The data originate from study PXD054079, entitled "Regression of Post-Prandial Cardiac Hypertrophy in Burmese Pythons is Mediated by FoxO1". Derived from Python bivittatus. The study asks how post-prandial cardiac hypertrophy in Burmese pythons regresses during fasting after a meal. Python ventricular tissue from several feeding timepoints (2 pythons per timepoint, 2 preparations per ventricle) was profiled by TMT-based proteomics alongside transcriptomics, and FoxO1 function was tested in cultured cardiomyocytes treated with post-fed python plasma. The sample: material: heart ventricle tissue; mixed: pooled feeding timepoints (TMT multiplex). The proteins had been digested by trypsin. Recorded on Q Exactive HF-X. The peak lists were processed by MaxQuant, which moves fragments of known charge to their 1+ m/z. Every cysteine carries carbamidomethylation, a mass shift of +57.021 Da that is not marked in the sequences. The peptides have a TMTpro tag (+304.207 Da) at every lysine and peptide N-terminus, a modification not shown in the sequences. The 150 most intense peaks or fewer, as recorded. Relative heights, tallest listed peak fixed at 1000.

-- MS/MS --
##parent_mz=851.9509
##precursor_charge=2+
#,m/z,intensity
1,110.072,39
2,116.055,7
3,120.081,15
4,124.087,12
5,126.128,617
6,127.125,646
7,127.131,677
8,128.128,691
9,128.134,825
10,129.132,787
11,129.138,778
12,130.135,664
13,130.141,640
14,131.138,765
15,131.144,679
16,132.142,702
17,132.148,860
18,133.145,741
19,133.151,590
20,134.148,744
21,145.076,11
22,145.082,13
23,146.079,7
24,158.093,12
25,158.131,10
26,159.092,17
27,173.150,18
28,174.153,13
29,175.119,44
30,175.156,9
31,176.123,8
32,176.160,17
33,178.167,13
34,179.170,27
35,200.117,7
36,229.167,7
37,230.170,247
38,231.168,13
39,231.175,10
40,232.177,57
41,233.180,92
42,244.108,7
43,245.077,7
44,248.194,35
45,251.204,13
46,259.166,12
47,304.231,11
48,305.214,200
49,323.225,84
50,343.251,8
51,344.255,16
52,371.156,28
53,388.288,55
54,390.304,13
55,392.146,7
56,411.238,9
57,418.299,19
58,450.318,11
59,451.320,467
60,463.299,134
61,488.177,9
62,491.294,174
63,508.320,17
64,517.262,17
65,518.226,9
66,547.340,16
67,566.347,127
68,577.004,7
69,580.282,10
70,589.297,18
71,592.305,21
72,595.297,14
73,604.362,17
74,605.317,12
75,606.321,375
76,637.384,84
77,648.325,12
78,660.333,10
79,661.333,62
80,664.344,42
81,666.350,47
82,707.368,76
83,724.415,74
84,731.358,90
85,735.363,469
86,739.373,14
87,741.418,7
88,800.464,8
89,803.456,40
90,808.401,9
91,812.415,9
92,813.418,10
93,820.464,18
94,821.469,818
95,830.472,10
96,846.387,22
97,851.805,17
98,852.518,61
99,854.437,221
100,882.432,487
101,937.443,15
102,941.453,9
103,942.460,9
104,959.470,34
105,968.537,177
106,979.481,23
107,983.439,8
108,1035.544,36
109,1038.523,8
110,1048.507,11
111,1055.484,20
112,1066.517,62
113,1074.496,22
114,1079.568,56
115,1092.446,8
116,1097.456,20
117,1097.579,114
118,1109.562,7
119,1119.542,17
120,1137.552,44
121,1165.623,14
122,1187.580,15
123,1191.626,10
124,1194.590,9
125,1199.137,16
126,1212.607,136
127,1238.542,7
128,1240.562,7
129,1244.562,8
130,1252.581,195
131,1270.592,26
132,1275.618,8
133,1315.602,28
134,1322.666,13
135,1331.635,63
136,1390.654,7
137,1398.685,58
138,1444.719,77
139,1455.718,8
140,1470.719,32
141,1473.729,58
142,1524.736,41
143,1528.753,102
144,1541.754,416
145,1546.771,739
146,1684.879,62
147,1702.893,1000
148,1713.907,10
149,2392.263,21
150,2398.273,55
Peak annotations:
- 1702.89: precursor
- 132.15: reporter ion
- 128.13: reporter ion
- 821.47: y5
- 129.13: reporter ion
- 129.14: reporter ion
- 131.14: reporter ion
- 134.15: reporter ion
- 133.15: reporter ion
- 132.14: reporter ion
- 128.13: reporter ion
- 131.14: reporter ion
- 127.13: reporter ion
- 130.14: reporter ion
- 127.13: reporter ion
- 130.14: reporter ion
- 126.13: reporter ion
- 133.15: reporter ion
- 882.43: b4
- 735.36: b3
- 451.32: y1
- 606.32: b2
- 854.44: a4
- 305.21: whole tag
- 1252.58: b8
- 968.54: y6
- 491.29: b1
- 1212.61: y8
- 463.30: a1
- 566.35: y2
- 1097.58: y7
- 637.38: y3
- 707.37: a3
- 724.42: y4
- 1066.52: b6
- 1079.57: y7-H2O
- 1137.55: b7
- 803.46: y5-H2O
- 371.16: int. PSAD
- 979.48: b5
- 159.09: immonium W
- 1119.54: b7-H2O
- 120.08: immonium F
- 1048.51: b6-H2O
- 1194.59: y8-H2O
- 411.24: y5++
- 1038.52: a6
- 1109.56: a7
- 245.08: int. DE
- 392.15: int. DEF
Best candidate: WDEFPSADK [firm]
Mods: only the fixed ones; Formula: C66[13C]14H117N13[15N]4O23; Error: +0.8 ppm; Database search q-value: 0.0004; Protein's organism: Python bivittatus; Measured neutral mass: 1701.887 Da; Order taken from the database: none